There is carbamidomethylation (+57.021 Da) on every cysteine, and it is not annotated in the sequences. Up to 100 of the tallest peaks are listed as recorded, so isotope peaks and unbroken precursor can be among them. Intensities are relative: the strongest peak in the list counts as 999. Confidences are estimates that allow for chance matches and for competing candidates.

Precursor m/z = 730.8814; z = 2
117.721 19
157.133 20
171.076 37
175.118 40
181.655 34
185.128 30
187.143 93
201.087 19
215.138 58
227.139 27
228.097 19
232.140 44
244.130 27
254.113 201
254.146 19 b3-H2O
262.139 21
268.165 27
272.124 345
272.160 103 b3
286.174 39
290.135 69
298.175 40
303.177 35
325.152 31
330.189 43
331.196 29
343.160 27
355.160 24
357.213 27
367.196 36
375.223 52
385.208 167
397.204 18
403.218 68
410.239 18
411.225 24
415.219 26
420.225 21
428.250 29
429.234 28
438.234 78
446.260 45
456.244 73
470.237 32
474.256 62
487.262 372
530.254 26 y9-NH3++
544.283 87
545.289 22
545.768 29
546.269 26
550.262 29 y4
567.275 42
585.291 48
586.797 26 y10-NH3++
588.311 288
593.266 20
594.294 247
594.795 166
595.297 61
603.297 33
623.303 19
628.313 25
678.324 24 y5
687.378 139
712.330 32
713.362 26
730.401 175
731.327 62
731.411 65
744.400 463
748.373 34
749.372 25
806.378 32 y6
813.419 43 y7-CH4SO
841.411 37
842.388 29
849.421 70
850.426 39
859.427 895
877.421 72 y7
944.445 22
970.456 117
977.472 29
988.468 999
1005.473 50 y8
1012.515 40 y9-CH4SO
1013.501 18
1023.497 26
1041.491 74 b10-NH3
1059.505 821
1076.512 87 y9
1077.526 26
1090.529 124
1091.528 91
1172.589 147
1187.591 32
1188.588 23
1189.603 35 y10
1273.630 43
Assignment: SALLAQAQQM(ox)QQK (99%)
PTMs: oxidation on M10
Elemental formula: C60H105N19O21S
Calculated monoisotopic mass: 1459.7453 Da
Precursor error: +2.0 ppm
Intensity explained: 7%
Species: Mycobacterium tuberculosis
Apparently also in the isolation window: STTLAENGVTPSAGR (2+), giving 175.118 -> y1, 232.140 -> y2, 290.135 -> b3, 303.177 -> y3, 403.218 -> b4, 474.256 -> b5, 487.262 -> y5, 588.311 -> y6, 603.297 -> b6, 687.378 -> y7, 744.400 -> y8

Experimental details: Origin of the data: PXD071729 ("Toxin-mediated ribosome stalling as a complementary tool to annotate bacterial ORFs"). The sample was obtained from Mycobacterium tuberculosis H37Rv. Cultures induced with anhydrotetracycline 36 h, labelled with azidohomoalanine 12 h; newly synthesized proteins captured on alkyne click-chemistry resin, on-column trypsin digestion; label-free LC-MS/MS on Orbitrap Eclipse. Digestion enzyme: trypsin. Mass spectrometer used: Orbitrap Eclipse.